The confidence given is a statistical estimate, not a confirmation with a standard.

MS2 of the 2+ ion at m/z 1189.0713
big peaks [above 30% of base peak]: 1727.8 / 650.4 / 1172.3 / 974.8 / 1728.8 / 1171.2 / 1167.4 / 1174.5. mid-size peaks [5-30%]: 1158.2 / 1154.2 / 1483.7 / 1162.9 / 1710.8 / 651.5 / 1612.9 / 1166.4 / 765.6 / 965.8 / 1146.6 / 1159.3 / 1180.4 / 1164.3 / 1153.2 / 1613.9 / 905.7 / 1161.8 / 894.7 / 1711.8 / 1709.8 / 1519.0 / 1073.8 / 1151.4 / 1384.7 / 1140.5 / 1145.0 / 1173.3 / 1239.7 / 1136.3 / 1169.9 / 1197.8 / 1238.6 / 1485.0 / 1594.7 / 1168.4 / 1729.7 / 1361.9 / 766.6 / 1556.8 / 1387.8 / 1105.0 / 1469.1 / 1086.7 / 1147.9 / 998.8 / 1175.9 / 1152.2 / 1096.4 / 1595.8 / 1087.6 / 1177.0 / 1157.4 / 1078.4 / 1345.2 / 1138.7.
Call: SVNESLNNLFITEEDYQALR with a sodium ion in place of a proton (+21.982 Da); the site is not settled
Certainty: long shot, 25%
Could also be: something else, likely, 75%
Observed mass: 2376.128 Da
Peak annotations:
ion	m/z
y_5	650.4
y_5 iso1	651.5
y_6	765.6
y_7	894.7
y_18^2	1096.4
b_10	1140.5
p-H2O^2	1180.4
y_11	1384.7
b_13	1483.7
b_14	1612.9
b_14 iso1	1613.9
b_15-H2O	1709.8
b_15-NH3	1710.8
b_15-NH3 iso1	1711.8
b_15	1727.8
b_15 iso1	1728.8

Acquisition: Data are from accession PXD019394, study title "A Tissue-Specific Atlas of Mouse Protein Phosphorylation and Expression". This sample is of Mus musculus origin. Conditions of this sample: run type: fraction series; material: brain; extract: whole proteome, in-gel tryptic digest; fraction: 3. Digestion: trypsin. Recorded with CID fragmentation (instrument: LTQ Orbitrap). Fragment m/z values are accurate only to about 0.5.